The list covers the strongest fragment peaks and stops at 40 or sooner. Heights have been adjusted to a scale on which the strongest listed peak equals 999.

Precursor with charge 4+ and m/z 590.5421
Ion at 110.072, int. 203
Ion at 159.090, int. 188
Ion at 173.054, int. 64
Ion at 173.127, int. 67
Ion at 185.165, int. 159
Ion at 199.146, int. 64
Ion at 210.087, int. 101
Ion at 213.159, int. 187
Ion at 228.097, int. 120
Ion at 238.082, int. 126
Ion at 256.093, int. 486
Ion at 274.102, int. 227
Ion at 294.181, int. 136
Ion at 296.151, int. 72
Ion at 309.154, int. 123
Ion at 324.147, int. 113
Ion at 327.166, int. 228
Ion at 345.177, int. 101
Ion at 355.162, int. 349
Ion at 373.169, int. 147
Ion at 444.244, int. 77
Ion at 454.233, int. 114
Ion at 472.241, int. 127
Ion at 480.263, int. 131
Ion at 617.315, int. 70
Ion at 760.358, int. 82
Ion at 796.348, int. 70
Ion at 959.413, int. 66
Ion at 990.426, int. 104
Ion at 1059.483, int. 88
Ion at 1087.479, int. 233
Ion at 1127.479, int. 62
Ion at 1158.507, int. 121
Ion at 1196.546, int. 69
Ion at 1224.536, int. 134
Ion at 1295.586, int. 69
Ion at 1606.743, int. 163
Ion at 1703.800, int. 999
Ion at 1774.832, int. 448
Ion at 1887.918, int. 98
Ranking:
1. N[+0.9840]GTVVLAPSNPRDEYQHWFK, probability 98%
Calculated monoisotopic mass: 2358.1393 Da; Mass error: -0.0 ppm; Share of listed intensity explained: 73%; Bonds covered: 11 of 19; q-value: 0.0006
What each peak is: 110.072 is imm. H; 159.090 is imm. W; 173.054 is b2+; 185.165 is VL-CO internal; 199.146 is VV internal; 213.159 is VL internal; 256.093 is b3-H2O+; 274.102 is b3+; 294.181 is y2+; 296.151 is HW-CO internal; 324.147 is HW internal; 345.177 is a4+; 355.162 is b4-H2O+; 373.169 is b4+; 444.244 is a5+; 454.233 is b5-H2O+; 472.241 is b5+; 480.263 is y3+; 617.315 is y4+; 760.358 is y11++; 1606.743 is y12+; 1703.800 is y13+; 1774.832 is y14+; 1887.918 is y15+

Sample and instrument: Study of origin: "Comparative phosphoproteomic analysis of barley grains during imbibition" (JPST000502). The study asks how after-ripening, which reduces grain dormancy, changes phosphosignaling in barley embryos during water imbibition. Freshly harvested and after-ripened half-grains were imbibed for 0, 1, 3 and 10 h, and the phosphoproteomes of the dissected embryos were compared. Sample details: organism: Hordeum vulgare; strain: Golden Promise; material: embryo; extract: phosphopeptide enrichment (HAMMOC, titania). Enzymatic digestion was performed using trypsin. Tandem mass spectra were obtained on TripleTOF 5600.